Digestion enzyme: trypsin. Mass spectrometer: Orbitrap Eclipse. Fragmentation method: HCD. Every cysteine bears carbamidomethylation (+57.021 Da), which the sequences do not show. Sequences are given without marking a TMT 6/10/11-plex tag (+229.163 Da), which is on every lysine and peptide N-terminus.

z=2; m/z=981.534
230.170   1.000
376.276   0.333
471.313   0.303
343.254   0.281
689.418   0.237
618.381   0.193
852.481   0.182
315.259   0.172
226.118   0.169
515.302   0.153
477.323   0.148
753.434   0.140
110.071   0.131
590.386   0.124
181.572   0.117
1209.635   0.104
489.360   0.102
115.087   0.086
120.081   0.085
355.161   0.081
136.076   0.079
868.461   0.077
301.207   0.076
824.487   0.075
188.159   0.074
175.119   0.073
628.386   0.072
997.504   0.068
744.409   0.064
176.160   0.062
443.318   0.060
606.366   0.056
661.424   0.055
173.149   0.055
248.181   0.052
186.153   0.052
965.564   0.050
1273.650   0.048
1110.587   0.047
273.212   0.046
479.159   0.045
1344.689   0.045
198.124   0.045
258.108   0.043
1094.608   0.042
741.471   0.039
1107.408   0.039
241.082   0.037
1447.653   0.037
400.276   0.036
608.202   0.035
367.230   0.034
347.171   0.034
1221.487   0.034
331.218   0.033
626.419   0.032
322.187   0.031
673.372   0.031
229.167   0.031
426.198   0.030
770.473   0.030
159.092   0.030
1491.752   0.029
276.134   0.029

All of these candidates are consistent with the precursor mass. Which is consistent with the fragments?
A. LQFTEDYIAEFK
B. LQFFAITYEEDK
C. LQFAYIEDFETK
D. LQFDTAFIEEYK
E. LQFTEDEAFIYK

Selected: C, LQFAYIEDFETK. How many b and y ions match? 6 for A, 6 for B, 18 for C, 6 for D and 6 for E.

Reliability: confident, 99%
Explained peaks: 376.28: y1+ | 477.32: y2+ | 606.37: y3+ | 753.43: y4+ | 868.46: y5+ | 997.50: y6+ | 1110.59: y7+ | 1273.65: y8+ | 1344.69: y9+ | 1491.75: y10+ | 343.25: b1+ | 471.31: b2+ | 618.38: b3+ | 689.42: b4+ | 852.48: b5+ | 965.56: b6+ | 1094.61: b7+ | 1209.64: b8+ | 315.26: a1+ | 443.32: a2+ | 590.39: a3+ | 661.42: a4+ | 824.49: a5+ | 276.13: internal QF | 347.17: internal QFA | 120.08: imm F | 136.08: imm Y | 230.17: cleaved tag